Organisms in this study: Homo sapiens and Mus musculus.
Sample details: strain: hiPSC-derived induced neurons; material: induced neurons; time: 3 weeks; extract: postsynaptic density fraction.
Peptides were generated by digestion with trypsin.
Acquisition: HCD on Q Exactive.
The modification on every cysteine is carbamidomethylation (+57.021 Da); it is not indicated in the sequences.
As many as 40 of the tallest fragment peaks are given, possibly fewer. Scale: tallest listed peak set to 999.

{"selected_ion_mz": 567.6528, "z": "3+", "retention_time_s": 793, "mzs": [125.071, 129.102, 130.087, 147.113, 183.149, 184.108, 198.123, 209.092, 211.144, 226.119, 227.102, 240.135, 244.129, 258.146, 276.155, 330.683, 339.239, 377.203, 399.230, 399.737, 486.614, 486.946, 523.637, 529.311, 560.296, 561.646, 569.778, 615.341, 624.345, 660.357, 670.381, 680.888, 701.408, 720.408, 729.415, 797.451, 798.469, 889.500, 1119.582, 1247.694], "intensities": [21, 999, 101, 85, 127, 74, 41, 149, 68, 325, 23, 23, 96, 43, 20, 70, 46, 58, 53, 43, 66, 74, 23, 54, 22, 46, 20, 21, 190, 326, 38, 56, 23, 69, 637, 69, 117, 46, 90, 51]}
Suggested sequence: DKPIKTETKPSVTEK (confidence 99%)
Modifications: none
Mass error: +0.6 ppm
Share of listed intensity explained: 85%
Backbone bonds with an ion: 10 of 14
Protein match: Microtubule-associated protein 1B (MAP1B, P46821)
Position in protein: 591-605
Species: Homo sapiens
Measured neutral mass: 1699.937 Da
Peak identities: y1-H2O = 129.102, y1-NH3 = 130.087, y1 = 147.113, internal-PI-CO = 183.149, internal-PI = 211.144, b2-H2O = 226.119, b2-NH3 = 227.102, b2 = 244.129, y2-H2O = 258.146, y2 = 276.155, y6++ = 330.683, internal-KPI = 339.239, y3 = 377.203, y13+++ = 486.614, y13+++ iso1 = 486.946, y14+++ = 529.311, y10++ = 560.296, precursor-H2O+++ = 561.646, y11-H2O++ = 615.341, y11++ = 624.345, y6 = 660.357, internal-PIKTET = 670.381, y12++ = 680.888, y13-H2O++ = 720.408, y13++ = 729.415, y8 = 889.500, y10 = 1119.582, y11 = 1247.694